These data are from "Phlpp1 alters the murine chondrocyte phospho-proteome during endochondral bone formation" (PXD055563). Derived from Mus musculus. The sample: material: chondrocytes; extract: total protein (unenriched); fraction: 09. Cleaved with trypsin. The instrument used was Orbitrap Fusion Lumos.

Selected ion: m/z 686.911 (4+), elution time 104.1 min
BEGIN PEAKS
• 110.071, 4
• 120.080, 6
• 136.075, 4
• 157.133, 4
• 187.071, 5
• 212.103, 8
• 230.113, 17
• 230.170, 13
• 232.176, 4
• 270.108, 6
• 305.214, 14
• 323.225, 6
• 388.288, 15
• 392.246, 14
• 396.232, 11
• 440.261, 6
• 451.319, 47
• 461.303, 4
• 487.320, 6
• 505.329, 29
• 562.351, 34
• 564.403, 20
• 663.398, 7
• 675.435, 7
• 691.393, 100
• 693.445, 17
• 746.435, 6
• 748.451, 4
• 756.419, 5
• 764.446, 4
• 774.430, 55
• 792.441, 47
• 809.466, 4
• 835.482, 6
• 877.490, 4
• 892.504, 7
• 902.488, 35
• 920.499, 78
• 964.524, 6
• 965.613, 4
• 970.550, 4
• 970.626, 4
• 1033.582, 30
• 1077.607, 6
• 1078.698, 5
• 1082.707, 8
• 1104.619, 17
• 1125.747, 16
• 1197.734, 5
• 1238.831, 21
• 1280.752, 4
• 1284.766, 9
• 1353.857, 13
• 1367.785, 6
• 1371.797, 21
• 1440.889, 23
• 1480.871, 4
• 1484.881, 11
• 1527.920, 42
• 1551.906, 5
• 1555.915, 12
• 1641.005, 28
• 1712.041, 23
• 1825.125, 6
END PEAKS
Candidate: (tmtpro)-SLGETQLALSSDLK(tmtpro)ELK(tmtpro)
Confidence: 99%
Not ruled out: none in contention
Chemical formula: C103[13C]21H213N23[15N]6O38
Monoisotopic mass: 2743.6153 Da
Share of listed intensity explained: 78%
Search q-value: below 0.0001
From protein: Cytoskeleton-associated protein 4 (Ckap4, Q8BMK4)
Position in protein: 450-466
Organism: Mus musculus
Measured neutral mass: 2743.615 Da
Order taken from the database: none
Identified fragments:
187.071  internal GE
212.103  internal TQ-H2O
230.113  internal TQ
305.214  intact tag
392.246  b1
451.319  y1
487.320  b2-H2O
505.329  b2
562.351  b3
564.403  y2
663.398  a4
675.435  y3-H2O
691.393  b4
693.445  y3
748.451  internal SDLK(tmtpro)
764.446  a5
774.430  b5-H2O
792.441  b5
892.504  a6
902.488  b6-H2O
920.499  b6
1033.582  b7
1104.619  b8
1125.747  y4
1238.831  y5
1353.857  y6
1440.889  y7
1527.920  y8
1641.005  y9
1712.041  y10
1825.125  y11